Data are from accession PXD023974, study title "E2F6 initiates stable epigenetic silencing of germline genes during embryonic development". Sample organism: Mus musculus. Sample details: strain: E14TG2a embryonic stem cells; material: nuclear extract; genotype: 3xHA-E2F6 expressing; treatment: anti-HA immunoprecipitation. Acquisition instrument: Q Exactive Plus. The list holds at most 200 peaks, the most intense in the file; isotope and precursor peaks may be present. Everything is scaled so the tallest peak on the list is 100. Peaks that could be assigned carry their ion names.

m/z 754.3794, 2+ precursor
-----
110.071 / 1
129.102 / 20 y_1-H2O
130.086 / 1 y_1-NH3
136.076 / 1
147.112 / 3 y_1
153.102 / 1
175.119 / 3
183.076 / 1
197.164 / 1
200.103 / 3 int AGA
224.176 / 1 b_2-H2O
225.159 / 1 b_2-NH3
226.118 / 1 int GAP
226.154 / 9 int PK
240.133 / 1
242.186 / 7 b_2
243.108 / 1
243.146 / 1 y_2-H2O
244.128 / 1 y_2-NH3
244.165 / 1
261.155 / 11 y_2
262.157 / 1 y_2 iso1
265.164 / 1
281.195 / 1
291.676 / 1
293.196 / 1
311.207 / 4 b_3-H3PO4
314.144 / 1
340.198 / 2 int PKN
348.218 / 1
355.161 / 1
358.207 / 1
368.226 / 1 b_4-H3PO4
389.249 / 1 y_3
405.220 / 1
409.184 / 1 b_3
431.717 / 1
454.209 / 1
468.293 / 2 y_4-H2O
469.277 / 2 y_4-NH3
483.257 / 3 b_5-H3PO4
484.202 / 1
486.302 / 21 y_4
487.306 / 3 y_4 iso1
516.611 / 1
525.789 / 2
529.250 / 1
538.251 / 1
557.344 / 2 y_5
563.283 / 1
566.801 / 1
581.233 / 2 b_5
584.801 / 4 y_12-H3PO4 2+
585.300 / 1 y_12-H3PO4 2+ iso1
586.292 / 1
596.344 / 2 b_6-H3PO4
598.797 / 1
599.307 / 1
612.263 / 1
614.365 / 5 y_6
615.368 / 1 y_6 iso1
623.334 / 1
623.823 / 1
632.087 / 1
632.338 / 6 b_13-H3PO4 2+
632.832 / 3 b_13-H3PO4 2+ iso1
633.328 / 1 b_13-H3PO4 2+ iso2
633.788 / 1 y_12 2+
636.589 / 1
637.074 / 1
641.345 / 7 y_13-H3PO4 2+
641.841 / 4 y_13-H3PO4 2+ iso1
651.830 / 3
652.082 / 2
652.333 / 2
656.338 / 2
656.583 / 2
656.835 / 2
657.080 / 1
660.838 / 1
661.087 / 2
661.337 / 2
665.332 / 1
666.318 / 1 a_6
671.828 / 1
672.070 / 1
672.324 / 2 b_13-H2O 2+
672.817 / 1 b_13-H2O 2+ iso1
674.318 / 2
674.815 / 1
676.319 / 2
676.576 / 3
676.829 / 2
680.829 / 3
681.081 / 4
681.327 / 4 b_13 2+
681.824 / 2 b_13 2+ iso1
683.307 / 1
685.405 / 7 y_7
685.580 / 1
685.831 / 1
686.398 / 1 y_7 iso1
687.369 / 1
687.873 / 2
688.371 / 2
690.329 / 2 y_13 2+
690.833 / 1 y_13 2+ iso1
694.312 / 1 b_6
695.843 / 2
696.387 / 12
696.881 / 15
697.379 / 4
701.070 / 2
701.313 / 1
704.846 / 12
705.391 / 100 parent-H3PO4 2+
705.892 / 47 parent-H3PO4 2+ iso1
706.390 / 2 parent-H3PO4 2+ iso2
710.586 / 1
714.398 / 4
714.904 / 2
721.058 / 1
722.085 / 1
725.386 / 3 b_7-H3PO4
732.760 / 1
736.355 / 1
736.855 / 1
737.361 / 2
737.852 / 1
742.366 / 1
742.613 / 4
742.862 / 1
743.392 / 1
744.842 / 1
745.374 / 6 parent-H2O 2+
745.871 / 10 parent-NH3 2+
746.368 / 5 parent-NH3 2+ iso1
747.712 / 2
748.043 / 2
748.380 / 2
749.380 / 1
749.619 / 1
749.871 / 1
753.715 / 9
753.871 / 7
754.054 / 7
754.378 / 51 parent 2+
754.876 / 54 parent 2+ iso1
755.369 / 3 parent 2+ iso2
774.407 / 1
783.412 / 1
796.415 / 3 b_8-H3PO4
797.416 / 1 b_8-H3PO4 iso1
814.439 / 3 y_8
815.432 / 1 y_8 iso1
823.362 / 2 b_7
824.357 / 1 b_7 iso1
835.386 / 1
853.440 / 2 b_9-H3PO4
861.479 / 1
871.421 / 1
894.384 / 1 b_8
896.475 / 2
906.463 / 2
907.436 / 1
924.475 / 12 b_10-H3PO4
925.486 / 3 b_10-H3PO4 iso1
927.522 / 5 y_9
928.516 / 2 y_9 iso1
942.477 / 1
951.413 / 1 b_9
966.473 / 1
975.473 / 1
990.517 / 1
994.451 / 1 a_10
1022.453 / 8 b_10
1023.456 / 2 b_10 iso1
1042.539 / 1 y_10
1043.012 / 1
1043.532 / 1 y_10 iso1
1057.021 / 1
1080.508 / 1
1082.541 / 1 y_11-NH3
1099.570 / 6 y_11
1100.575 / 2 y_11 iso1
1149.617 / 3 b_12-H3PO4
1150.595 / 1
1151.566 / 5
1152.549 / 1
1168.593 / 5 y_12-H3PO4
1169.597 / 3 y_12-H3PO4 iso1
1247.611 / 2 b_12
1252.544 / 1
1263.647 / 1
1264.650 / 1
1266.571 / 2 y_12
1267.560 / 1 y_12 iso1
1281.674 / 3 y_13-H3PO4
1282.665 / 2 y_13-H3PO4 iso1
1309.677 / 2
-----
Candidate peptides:
1. KLS(ph)GDLEAGAPKNK [0.99]
Chemical formula: C61H107N18O24P
Monoisotopic mass: 1506.7443 Da
Error: -0.1 ppm
Bond coverage: 13 of 13
Protein match: Treacle protein (Tcof1, O08784)
Species: Mus musculus